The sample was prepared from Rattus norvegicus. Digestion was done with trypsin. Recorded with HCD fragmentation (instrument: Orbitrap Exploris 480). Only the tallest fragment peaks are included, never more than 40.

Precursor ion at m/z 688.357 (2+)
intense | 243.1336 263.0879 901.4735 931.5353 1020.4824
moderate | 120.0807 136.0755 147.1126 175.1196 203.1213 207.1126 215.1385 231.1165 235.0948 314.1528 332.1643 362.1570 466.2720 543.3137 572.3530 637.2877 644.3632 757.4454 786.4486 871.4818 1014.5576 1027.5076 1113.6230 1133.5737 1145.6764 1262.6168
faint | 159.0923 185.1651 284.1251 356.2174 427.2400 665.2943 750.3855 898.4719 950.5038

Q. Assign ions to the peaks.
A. b2 243.1336 | y9 1020.4824 | a2 215.1385 | y5 543.3137 | y6 644.3632 | y10 1133.5737 | y8 871.4818 | y11 1262.6168 | y7 757.4454 | y1 147.1126 | b3 356.2174 | y8-H2O++ 427.2400 | internal PDA 284.1251

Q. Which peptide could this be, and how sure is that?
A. LEIC[+45.9877]NLTPDALK 99%

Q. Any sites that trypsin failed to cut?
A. No site was missed.